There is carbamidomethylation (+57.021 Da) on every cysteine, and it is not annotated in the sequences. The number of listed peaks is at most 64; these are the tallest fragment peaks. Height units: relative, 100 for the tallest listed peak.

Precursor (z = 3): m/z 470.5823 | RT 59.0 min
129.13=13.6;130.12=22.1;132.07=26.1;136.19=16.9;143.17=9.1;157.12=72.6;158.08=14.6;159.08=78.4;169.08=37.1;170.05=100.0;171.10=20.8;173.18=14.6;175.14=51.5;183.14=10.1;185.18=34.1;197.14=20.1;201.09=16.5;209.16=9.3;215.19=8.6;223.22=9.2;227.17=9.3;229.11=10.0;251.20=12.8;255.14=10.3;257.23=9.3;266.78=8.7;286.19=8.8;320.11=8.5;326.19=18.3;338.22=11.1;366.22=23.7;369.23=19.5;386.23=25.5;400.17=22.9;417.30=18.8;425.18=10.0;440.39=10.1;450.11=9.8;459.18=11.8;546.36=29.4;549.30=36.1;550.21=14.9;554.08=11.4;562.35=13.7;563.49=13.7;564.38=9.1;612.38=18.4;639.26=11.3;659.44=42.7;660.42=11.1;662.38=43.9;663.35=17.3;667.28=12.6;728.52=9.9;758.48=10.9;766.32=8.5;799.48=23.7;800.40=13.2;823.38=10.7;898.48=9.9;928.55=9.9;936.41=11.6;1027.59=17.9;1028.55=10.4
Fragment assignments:
ion	m/z
Y immonium	136.19
y1-H2O	157.12
W immonium	159.08
y1	175.14
y3-NH3	369.23
y3	386.23
y6++	400.17
y7++	450.11
y4	549.30
y4 iso1	550.21
y10++	612.38
y5	662.38
y5 iso1	663.35
y6	799.48
y6 iso1	800.40
y7	898.48
y8	1027.59
y8 iso1	1028.55
ID: WPVEVHIYPNR
Est. probability: 0.99
Modifications: none
Chemical formula: C67H96N18O16
Protein's organism: Mycolicibacterium smegmatis

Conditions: Species: Mycolicibacterium smegmatis. Recorded for this sample: material: whole cells; medium: Middlebrook 7H9; time: mid-exponential phase (OD600 0.8); genotype: nagA deletion mutant. Protein digestion was performed with trypsin. The instrument was Orbitrap Fusion. Fragments were measured at unit resolution, so match them within 0.5 m/z.